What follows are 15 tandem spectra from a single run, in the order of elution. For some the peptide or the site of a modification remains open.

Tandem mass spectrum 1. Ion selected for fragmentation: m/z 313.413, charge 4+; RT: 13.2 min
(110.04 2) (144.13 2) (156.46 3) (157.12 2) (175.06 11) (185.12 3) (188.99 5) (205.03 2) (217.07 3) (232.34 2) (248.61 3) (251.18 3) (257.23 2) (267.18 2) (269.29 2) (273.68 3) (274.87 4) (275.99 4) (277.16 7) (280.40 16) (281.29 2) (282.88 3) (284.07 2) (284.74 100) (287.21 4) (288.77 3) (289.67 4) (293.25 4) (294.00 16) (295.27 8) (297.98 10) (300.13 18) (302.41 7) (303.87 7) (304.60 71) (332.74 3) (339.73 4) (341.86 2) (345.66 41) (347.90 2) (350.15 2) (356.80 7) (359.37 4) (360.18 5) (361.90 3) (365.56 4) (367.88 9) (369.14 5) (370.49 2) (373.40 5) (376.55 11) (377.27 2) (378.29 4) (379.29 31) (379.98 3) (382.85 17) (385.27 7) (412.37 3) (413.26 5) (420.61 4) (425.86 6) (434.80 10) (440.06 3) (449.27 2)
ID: DTHKSEIAH(+57.02)R
Conf.: 0.30
Other possibilities: DTH(+57.02)KSEIAHR, 0.15; DTHKSE(+57.02)IAHR, 0.10; (+57.02)-DTHKSEIAHR, 0.05
Peak labels under the best match: 110.04 is H immonium, 175.06 is y1+, 217.07 is b2+, 300.13 is y7+++, 345.66 is y8+++, 379.29 is y9+++

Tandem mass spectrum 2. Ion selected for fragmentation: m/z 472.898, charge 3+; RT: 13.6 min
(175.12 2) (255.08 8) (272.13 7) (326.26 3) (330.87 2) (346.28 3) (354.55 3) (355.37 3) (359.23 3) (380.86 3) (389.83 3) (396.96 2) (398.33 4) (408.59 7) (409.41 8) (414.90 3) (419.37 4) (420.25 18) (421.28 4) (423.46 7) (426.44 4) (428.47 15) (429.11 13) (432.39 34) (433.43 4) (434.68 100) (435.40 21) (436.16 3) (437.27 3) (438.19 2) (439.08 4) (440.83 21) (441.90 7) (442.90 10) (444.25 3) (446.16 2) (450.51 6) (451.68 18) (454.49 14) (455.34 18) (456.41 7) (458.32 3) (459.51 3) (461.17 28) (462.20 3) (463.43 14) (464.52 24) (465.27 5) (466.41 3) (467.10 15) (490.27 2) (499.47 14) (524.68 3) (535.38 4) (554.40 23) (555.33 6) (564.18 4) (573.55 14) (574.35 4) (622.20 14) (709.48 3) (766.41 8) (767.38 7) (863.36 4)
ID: DRPGKPGSSDTSGR
Conf.: 0.99
Formula: C55H93N21O23; Theoretical neutral mass: 1415.6753 Da; From protein: ATP synthase subunit beta (atpD, P9WPU5); Order taken from the database: P3-K5, T11-G13
Peak labels: 175.12 is y1+, 272.13 is b2+, 420.25 is y4+, 421.28 is y4+ iso1, 432.39 is y9++, 434.68 is y13+++, 467.10 is parent-H2O+++, 499.47 is b10++, 535.38 is y5+, 554.40 is b5+, 555.33 is b5+ iso1, 573.55 is y12++, 622.20 is y6+ or b13++, 709.48 is y7+, 766.41 is y8+, 863.36 is y9+

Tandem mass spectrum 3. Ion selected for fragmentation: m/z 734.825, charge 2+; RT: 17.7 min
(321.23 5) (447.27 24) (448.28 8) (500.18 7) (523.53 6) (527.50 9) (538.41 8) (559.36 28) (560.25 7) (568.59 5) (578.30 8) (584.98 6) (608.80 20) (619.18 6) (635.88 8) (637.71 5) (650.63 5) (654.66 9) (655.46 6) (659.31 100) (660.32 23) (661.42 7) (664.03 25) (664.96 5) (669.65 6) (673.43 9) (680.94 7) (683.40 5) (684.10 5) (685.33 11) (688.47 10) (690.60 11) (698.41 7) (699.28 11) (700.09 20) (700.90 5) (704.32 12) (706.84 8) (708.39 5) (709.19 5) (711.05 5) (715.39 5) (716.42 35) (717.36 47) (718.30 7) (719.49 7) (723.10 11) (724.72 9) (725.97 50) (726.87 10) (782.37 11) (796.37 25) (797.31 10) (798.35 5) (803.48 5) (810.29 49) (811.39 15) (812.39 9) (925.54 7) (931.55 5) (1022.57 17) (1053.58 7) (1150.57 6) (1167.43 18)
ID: AAGTDEQHPDSQGR
Conf.: 0.99
Formula: C57H89N21O25; Theoretical neutral mass: 1467.6338 Da; From protein: Transcriptional regulator MraZ (mraZ, P9WJN9); Order taken from the database: G3-D5, E6-Q7, P9-D10, S11-R14
Peak labels: 447.27 is y4+, 448.28 is y4+ iso1, 527.50 is y9++, 659.31 is y6+, 660.32 is y6+ iso1, 664.03 is y12++, 673.43 is b7+, 699.28 is y13++, 725.97 is parent-H2O++, 782.37 is a8+, 796.37 is y7+, 797.31 is y7+ iso1, 810.29 is b8+, 811.39 is b8+ iso1, 1053.58 is y9+, 1150.57 is y10-H2O+

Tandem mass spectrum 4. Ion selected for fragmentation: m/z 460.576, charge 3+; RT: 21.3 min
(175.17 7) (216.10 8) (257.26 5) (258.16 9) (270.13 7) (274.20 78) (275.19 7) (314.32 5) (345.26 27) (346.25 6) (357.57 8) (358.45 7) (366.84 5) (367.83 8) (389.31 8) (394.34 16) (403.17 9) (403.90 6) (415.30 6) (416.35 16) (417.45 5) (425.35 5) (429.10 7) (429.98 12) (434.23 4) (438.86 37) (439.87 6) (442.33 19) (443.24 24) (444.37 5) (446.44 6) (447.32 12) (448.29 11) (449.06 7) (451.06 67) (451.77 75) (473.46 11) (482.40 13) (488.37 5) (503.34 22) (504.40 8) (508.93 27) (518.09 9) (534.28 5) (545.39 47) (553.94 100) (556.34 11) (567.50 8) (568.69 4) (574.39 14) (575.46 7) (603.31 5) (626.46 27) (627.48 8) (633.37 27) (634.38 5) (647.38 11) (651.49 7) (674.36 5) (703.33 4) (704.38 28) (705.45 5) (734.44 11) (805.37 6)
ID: M(+15.99)RTEISAASAVAR via the M+1 peak
Conf.: 0.99
Formula: C55H99N19O20S; Theoretical neutral mass: 1377.7034 Da; Order taken from the database: M1-E4
Peak labels: 175.17 is y1+, 345.26 is y3+, 366.84 is y8++, 367.83 is b6++, 394.34 is b7-H2O++, 403.17 is b7++, 416.35 is y4+, 417.45 is y4+ iso1, 429.98 is b8-H2O++, 438.86 is b8++, 473.46 is b9-H2O++, 482.40 is b9++, 503.34 is y5+, 504.40 is y5+ iso1, 508.93 is b10-H2O++, 518.09 is b10++, 534.28 is b4+, 556.34 is y6-H2O+, 567.50 is b11++, 574.39 is y6+, 575.46 is y6+ iso1, 647.38 is b5+, 734.44 is b6+, 805.37 is b7+

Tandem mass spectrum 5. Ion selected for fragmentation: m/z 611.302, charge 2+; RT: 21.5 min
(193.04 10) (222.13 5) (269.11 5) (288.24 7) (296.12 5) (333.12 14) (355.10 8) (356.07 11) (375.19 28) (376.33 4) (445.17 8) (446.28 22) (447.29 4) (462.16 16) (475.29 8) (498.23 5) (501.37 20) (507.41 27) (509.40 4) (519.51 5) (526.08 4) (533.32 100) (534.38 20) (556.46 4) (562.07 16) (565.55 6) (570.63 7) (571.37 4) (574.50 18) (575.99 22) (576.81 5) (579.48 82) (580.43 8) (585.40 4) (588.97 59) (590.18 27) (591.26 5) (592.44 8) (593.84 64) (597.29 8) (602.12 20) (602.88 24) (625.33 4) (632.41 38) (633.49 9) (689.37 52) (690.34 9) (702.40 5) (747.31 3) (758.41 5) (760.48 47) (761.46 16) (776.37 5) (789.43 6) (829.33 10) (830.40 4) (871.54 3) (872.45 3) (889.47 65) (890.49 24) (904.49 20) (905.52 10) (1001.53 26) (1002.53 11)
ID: (+57.02)-M(+15.99)QEQVSASLR
Conf.: 0.90
Formula: C48H84N16O19S; Theoretical neutral mass: 1220.5819 Da; From protein: PspA protein (pspA, P9WHP5); Order taken from the database: L9-R10
Peak labels: 288.24 is y2+, 333.12 is b2+, 375.19 is y3+, 376.33 is y3+ iso1, 445.17 is b3-NH3+, 446.28 is y4+, 447.29 is y4+ iso1, 462.16 is b3+, 509.40 is y9++, 533.32 is y5+, 534.38 is y5+ iso1, 590.18 is b4+, 591.26 is b4+ iso1, 602.12 is parent-H2O++, 632.41 is y6+, 633.49 is y6+ iso1, 689.37 is b5+, 690.34 is b5+ iso1, 758.41 is b6-H2O+, 760.48 is y7+, 761.46 is y7+ iso1, 776.37 is b6+, 829.33 is b7-H2O+, 871.54 is y8-H2O+, 872.45 is y8-NH3+, 889.47 is y8+, 890.49 is y8+ iso1

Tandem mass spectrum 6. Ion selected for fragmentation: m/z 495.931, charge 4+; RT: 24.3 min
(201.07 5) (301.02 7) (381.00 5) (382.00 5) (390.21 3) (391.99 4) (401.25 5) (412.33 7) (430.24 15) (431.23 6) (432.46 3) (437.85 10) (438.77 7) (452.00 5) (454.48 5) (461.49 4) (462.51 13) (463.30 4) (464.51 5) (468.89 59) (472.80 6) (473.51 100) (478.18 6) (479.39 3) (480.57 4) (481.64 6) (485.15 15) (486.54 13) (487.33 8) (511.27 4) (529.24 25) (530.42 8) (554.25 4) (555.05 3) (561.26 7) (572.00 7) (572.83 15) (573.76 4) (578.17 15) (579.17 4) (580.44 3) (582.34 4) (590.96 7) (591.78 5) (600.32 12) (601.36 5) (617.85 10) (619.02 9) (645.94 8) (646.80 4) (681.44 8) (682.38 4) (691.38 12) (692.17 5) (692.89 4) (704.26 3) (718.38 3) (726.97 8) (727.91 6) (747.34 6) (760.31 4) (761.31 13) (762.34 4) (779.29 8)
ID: C(+57.02)C(+57.02)AADDKEAC(+57.02)FAVEGPK + an iron(III) ion in place of three protons (+52.911 Da) (site open)
Conf.: 0.90
From protein: Albumin (ALB, P02769)
Peak labels: 391.99 is b3+, 430.24 is y4+, 437.85 is b7++, 468.89 is y12+++, 529.24 is y5+, 530.42 is y5+ iso1, 578.17 is b5+, 579.17 is b5+ iso1, 600.32 is y6+, 601.36 is y6+ iso1, 617.85 is b10++, 691.38 is b11++, 747.34 is y7+

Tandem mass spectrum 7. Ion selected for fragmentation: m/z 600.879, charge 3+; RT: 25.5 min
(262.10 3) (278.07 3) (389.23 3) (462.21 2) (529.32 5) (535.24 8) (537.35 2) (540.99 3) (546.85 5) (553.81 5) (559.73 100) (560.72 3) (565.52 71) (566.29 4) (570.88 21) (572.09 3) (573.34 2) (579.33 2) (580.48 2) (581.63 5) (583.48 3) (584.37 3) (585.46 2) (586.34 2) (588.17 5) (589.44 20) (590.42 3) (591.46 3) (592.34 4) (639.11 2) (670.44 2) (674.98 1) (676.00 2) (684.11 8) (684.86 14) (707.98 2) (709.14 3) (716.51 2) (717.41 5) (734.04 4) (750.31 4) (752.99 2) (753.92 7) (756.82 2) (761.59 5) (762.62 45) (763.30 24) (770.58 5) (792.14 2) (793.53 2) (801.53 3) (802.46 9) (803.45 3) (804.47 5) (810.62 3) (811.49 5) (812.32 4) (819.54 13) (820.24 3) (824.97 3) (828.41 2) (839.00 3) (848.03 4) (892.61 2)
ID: YNGVFQEC(+57.02)C(+57.02)QAEDK and an iron(III) ion in place of three protons (+52.911 Da), position not fixed by the fragments
Conf.: 0.90
From protein: Albumin (ALB, P02769)
Peak labels: 262.10 is y2+, 278.07 is b2+, 462.21 is y4+, 684.11 is y10++, 750.31 is y6+, 762.62 is y12++, 819.54 is y13++

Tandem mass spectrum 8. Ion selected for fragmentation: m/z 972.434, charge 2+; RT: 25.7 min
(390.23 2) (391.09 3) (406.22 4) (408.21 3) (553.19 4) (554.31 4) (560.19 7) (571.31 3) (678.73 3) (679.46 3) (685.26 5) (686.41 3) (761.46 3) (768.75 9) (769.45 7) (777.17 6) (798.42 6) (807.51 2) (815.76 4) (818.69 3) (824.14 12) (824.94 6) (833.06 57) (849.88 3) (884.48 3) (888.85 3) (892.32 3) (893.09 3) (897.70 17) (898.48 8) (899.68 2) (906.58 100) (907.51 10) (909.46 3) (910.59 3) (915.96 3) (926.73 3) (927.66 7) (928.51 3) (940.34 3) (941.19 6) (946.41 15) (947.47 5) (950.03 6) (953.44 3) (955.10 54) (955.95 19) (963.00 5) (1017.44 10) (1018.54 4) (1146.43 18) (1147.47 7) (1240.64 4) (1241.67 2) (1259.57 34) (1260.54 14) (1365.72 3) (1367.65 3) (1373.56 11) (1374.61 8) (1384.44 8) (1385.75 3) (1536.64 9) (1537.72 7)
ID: GHHEVGSGGQAEINYQFN
Conf.: 0.99
Formula: C83H118N26O29; Theoretical neutral mass: 1942.8558 Da; From protein: Glutamine synthetase (glnA1, P9WN39); Order taken from the database: G1-V5, G6-S7, G8-Q10
Peak labels: 390.23 is y3-H2O+, 391.09 is y3-NH3+, 408.21 is y3+, 553.19 is y4-H2O+, 560.19 is b5+, 571.31 is y4+, 685.26 is y5+, 768.75 is b15++, 798.42 is y6+, 833.06 is b16++, 906.58 is b17++, 909.46 is y7-H2O+, 946.41 is b10+, 947.47 is b10+ iso1, 1017.44 is b11+, 1018.54 is b11+ iso1, 1146.43 is b12+, 1147.47 is b12+ iso1, 1240.64 is y11+, 1259.57 is b13+, 1260.54 is b13+ iso1, 1373.56 is b14+, 1374.61 is b14+ iso1, 1536.64 is b15+, 1537.72 is b15+ iso1

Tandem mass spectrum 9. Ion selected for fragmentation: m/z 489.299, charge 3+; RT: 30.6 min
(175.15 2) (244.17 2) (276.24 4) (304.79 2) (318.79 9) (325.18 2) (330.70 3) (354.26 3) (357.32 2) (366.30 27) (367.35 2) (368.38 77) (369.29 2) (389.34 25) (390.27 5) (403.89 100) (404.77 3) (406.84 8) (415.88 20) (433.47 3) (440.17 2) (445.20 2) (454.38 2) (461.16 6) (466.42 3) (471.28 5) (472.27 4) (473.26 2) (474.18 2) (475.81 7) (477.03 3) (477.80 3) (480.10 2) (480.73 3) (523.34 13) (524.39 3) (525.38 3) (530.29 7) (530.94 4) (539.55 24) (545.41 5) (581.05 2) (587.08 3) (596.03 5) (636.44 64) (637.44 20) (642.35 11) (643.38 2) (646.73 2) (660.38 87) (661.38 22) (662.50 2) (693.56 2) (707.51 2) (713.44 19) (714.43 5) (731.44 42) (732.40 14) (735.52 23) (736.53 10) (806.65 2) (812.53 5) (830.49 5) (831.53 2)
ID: RLPVGIVAN(+0.98)GVLTR
Conf.: 0.99
Formula: C65H116N20O18; Theoretical neutral mass: 1464.8776 Da; From protein: Putative amidase AmiC (amiC, P9WQ95); Order taken from the database: R1-V4, G10-V11
Peak labels: 175.15 is y1+, 276.24 is y2+, 318.79 is b6++, 330.70 is y6++, 366.30 is y7++, 368.38 is b7++, 389.34 is y3+, 390.27 is y3+ iso1, 403.89 is b8++, 406.84 is y8-H2O++, 415.88 is y8++, 466.42 is b4+, 471.28 is y4-NH3+, 523.34 is b5+, 524.39 is b5+ iso1, 539.55 is b11++, 545.41 is y5+, 596.03 is b12++, 636.44 is b6+, 637.44 is b6+ iso1, 642.35 is y6-H2O+, 660.38 is y6+, 661.38 is y6+ iso1, 713.44 is y7-H2O+, 731.44 is y7+, 732.40 is y7+ iso1, 735.52 is b7+, 736.53 is b7+ iso1, 806.65 is b8+, 812.53 is y8-H2O+, 830.49 is y8+, 831.53 is y8+ iso1

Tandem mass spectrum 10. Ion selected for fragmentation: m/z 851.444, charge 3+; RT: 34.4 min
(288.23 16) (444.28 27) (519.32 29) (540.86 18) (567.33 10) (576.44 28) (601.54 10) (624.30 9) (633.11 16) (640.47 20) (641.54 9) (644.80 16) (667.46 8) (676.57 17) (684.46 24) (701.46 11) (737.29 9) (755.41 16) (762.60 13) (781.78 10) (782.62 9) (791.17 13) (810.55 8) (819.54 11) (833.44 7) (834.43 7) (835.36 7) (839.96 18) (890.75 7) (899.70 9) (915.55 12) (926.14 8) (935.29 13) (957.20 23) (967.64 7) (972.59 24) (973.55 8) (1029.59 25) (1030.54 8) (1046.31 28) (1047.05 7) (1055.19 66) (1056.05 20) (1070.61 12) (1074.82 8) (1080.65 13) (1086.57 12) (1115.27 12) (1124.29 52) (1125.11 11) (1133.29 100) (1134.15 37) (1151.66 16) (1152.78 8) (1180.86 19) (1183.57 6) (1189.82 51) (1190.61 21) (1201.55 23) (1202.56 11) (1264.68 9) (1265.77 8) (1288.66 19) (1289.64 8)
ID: RVEVSLPADLALSN(+0.98)GGGC(+57.02)DPVGVIR
Conf.: 0.98
Formula: C108H182N32O37S; Theoretical neutral mass: 2551.3064 Da; From protein: Biotin-dependent acyl-coenzyme A carboxylase alpha3 subunit (accA3, P96890); Order taken from the database: R1-L6, P7-D9, P20-V21, G22-V23
Peak labels: 288.23 is y2+, 444.28 is y4+, 540.86 is b10++, 576.44 is b11++, 601.54 is y12++, 633.11 is b12++, 640.47 is y6+, 641.54 is y6+ iso1, 644.80 is y13++, 667.46 is b6-NH3+ or b13-H2O++, 676.57 is b13++, 684.46 is b6+, 701.46 is y14++, 755.41 is y7+, 762.60 is b15++, 791.17 is b16++, 810.55 is b17-H2O++, 819.54 is b17++, 890.75 is b18-H2O++, 899.70 is b18++, 915.55 is y8+, 926.14 is y19-H2O++, 935.29 is y19++, 957.20 is b19++, 967.64 is b9+, 972.59 is y9+, 973.55 is y9+ iso1, 1029.59 is y10+, 1030.54 is y10+ iso1, 1055.19 is b21++, 1074.82 is b22-H2O++, 1080.65 is b10+, 1086.57 is y11+, 1124.29 is b23-H2O++, 1133.29 is b23++, 1151.66 is b11+, 1152.78 is b11+ iso1, 1180.86 is b24-H2O++, 1183.57 is y12-H2O+, 1189.82 is b24++, 1201.55 is y12+, 1202.56 is y12+ iso1, 1264.68 is b12+, 1265.77 is b12+ iso1, 1288.66 is y13+, 1289.64 is y13+ iso1

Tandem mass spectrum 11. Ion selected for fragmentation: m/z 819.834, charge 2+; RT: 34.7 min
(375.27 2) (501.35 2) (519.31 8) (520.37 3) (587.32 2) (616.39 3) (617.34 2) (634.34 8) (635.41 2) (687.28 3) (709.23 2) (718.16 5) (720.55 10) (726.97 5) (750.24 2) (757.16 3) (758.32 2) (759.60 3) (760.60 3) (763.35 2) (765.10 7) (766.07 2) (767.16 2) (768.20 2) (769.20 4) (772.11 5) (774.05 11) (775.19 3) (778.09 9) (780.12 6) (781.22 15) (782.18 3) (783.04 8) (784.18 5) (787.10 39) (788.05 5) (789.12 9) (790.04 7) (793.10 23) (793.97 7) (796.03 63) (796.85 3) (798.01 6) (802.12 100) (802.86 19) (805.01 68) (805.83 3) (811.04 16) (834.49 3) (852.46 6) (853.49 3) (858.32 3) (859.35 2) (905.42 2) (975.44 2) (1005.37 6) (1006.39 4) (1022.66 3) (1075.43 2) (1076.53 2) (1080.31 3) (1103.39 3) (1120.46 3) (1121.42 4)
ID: SVFDDGLAFDGSSIR + an iron(III) ion in place of three protons (+52.911 Da) (site open)
Conf.: 0.90
From protein: Glutamine synthetase (glnA1, P9WN39)
Peak labels: 375.27 is y3+, 501.35 is y5-H2O+, 519.31 is y5+, 520.37 is y5+ iso1, 616.39 is y6-H2O+, 634.34 is y6+, 635.41 is y6+ iso1, 763.35 is y7-H2O+, 769.20 is b7-H2O+, 781.22 is y7+, 782.18 is y7+ iso1, 787.10 is b7+, 788.05 is b7+ iso1, 811.04 is parent-H2O++, 834.49 is y8-H2O+, 852.46 is y8+, 853.49 is y8+ iso1, 858.32 is b8+, 859.35 is b8+ iso1, 1005.37 is b9+, 1006.39 is b9+ iso1, 1022.66 is y10+, 1120.46 is b10+

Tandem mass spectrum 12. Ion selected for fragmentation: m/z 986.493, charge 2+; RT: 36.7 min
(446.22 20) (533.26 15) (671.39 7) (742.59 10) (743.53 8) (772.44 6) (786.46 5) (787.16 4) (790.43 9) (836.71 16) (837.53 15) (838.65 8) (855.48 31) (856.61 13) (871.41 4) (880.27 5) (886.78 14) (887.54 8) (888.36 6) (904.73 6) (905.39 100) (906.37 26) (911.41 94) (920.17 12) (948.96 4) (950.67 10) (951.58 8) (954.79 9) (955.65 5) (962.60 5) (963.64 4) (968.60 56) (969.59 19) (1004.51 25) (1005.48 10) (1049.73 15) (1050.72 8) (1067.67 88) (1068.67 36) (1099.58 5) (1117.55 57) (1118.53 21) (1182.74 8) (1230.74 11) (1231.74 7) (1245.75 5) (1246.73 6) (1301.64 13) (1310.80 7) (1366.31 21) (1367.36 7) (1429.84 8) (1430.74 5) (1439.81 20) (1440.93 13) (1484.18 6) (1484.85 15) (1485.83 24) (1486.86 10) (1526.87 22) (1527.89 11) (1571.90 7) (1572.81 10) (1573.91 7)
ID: ITGSALQALLVDQESPQSD
Conf.: 0.99
Formula: C83H138N22O33; Theoretical neutral mass: 1970.9797 Da; From protein: Proteasome subunit alpha (prcA, P9WHU1); Order taken from the database: I1-L6, P16-D19
Peak labels: 446.22 is y4+, 533.26 is y5+, 671.39 is b7+, 742.59 is b8+, 772.44 is y7-H2O+, 790.43 is y7+, 855.48 is b9+, 856.61 is b9+ iso1, 905.39 is y8+, 906.37 is y8+ iso1, 950.67 is b10-H2O+, 968.60 is b10+, 969.59 is b10+ iso1, 1004.51 is y9+, 1005.48 is y9+ iso1, 1049.73 is b11-H2O+, 1067.67 is b11+, 1068.67 is b11+ iso1, 1099.58 is y10-H2O+, 1117.55 is y10+, 1118.53 is y10+ iso1, 1182.74 is b12+, 1230.74 is y11+, 1231.74 is y11+ iso1, 1301.64 is y12+, 1310.80 is b13+, 1429.84 is y13+, 1430.74 is y13+ iso1, 1439.81 is b14+, 1440.93 is b14+ iso1, 1526.87 is b15+, 1527.89 is b15+ iso1

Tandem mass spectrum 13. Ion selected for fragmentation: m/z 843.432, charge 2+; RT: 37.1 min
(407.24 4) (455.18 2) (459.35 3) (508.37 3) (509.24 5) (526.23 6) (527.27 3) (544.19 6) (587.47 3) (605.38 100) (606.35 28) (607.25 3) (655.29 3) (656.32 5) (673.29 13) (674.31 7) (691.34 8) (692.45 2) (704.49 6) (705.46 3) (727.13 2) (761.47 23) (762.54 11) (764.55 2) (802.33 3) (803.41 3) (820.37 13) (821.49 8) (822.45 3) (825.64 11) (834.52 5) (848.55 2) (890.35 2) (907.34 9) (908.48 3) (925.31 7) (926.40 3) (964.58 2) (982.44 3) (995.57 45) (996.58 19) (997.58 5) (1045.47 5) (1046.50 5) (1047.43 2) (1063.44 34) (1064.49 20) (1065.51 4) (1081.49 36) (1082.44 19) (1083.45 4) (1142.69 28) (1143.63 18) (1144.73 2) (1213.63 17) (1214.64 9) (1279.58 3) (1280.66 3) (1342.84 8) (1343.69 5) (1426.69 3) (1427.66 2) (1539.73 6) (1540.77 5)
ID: GTGQEAFFSGVPTFIK
Conf.: 0.99
Formula: C79H116N18O23; Theoretical neutral mass: 1684.8461 Da; From protein: Putative amidase AmiC (amiC, P9WQ95); Order taken from the database: G1-T2, G3-Q4
Peak labels: 407.24 is y3+, 455.18 is b5-H2O+, 508.37 is y4+, 526.23 is b6-H2O+, 544.19 is b6+, 605.38 is y5+, 606.35 is y5+ iso1, 673.29 is b7-H2O+, 691.34 is b7+, 692.45 is b7+ iso1, 704.49 is y6+, 705.46 is y6+ iso1, 761.47 is y7+, 762.54 is y7+ iso1, 764.55 is y14++, 820.37 is b8-H2O+, 821.49 is b8-H2O+ iso1, 834.52 is parent-H2O++, 848.55 is y8+, 907.34 is b9-H2O+, 925.31 is b9+, 926.40 is b9+ iso1, 982.44 is b10+, 995.57 is y9+, 996.58 is y9+ iso1, 1063.44 is b11-H2O+, 1081.49 is b11+, 1082.44 is b11+ iso1, 1142.69 is y10+, 1143.63 is y10+ iso1, 1213.63 is y11+, 1214.64 is y11+ iso1, 1279.58 is b13+, 1280.66 is b13+ iso1, 1342.84 is y12+, 1343.69 is y12+ iso1, 1426.69 is b14+, 1427.66 is b14+ iso1, 1539.73 is b15+, 1540.77 is b15+ iso1

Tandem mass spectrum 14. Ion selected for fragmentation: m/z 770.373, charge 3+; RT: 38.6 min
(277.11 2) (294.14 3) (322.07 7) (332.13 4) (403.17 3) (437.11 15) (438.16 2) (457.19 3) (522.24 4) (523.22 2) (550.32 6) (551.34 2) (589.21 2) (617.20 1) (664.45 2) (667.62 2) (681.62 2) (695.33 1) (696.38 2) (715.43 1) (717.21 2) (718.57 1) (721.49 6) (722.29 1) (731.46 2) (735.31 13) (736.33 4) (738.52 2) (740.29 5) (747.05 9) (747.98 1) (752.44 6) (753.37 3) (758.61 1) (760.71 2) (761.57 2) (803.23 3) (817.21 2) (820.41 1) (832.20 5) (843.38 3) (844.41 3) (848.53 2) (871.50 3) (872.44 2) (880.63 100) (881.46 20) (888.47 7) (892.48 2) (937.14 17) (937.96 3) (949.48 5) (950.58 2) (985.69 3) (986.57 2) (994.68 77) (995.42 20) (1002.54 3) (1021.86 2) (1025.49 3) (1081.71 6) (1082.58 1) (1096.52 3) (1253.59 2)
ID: FC(+71.04)DLPGIMQHFTIPASAFDK
Conf.: 0.75
Peak labels: 294.14 is a2+, 322.07 is b2+, 437.11 is b3+, 438.16 is b3+ iso1, 522.24 is a4+, 731.46 is b12++, 735.31 is y7+, 736.33 is y7+ iso1, 747.05 is y13++, 803.23 is y14++, 871.50 is y16-H2O++, 880.63 is y16++, 937.14 is y17++, 949.48 is y9+, 950.58 is y9+ iso1, 994.68 is y18++, 1081.71 is y19++, 1096.52 is y10+

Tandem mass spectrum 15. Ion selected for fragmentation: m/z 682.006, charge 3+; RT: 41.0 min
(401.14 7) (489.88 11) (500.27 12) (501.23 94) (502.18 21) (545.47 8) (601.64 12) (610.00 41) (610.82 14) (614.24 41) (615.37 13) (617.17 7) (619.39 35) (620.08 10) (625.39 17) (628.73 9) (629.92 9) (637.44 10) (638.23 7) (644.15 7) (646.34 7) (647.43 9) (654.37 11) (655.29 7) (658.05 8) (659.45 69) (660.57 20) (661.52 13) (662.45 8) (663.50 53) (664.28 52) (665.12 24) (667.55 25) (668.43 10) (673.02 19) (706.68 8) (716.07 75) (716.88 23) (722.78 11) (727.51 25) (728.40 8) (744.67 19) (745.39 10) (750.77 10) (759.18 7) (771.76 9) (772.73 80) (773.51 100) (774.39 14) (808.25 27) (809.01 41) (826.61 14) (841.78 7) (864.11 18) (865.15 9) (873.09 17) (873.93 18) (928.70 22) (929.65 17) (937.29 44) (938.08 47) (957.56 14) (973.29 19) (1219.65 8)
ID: unidentified

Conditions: The sample was sourced from Mycobacterium tuberculosis variant bovis BCG. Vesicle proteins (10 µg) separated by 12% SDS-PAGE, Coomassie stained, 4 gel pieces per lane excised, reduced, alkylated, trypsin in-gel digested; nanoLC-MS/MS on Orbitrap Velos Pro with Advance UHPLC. The sample: strain: BCG; material: membrane vesicles; extract: SDS-PAGE in-gel tryptic digest. The enzyme used for digestion was trypsin. The peptides were measured on LTQ Orbitrap Velos Pro. Low-resolution MS/MS; allow 0.5 m/z on fragment masses.